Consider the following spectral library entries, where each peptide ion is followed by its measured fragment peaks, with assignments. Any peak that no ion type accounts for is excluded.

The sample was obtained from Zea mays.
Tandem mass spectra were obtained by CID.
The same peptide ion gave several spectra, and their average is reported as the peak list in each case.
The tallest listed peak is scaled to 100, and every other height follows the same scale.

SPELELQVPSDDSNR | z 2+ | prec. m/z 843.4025
314.130 8 b3
376.190 2 y3
427.213 11 b4
491.217 6 y4
528.258 6 a5
538.236 6 b5-H2O
556.252 25 b5
606.240 4 y5
641.341 3 a6
651.324 2 b6-H2O
669.337 21 b6
693.266 10 y6
710.358 6 internal PELELQ
769.395 3 a7
773.299 5 y7-NH3
790.321 100 y7
797.390 28 b7
834.387 4 p-H2O²⁺
834.888 10 p-NH3²⁺
878.447 6 b8-H2O
889.387 29 y8
896.457 36 b8
1017.444 29 y9
1080.546 5 b10
1130.531 12 y10
1259.562 3 y11
Confidence: 99%